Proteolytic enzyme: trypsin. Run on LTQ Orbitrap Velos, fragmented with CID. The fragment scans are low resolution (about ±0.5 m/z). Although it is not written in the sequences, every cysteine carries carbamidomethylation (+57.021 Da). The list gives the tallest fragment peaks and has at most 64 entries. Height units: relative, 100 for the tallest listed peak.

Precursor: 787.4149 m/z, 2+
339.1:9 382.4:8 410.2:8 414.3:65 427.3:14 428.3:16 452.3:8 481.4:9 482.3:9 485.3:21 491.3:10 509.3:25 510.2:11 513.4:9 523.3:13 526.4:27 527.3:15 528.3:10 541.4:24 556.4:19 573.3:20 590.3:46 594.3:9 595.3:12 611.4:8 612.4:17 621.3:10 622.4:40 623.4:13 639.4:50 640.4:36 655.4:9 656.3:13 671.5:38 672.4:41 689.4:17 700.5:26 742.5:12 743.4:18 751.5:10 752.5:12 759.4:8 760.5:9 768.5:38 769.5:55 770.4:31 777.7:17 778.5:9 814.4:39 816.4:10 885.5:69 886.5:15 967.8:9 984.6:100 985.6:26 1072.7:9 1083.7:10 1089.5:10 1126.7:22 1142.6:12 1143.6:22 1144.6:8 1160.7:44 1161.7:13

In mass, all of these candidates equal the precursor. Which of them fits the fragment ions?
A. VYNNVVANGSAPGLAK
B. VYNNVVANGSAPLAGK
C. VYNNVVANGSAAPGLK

C, VYNNVVANGSAAPGLK. Per candidate, the matched b and y ions number 13 for A, 13 for B and 15 for C.

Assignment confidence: near certain
Fragment ions: 414.3 [y4], 485.3 [y5], 491.3 [b4], 556.4 [y6], 573.3 [b5-NH3], 590.3 [b5], 671.5 [b6-H2O], 672.4 [b6-NH3], 689.4 [b6], 700.5 [y8], 742.5 [b7-H2O], 743.4 [b7-NH3], 760.5 [b7], 814.4 [y9], 885.5 [y10], 886.5 [y10 iso1], 984.6 [y11], 985.6 [y11 iso1], 1083.7 [y12], 1089.5 [b11], 1142.6 [b12-H2O], 1143.6 [b12-NH3], 1144.6 [b12-NH3 iso1], 1160.7 [b12], 1161.7 [b12 iso1]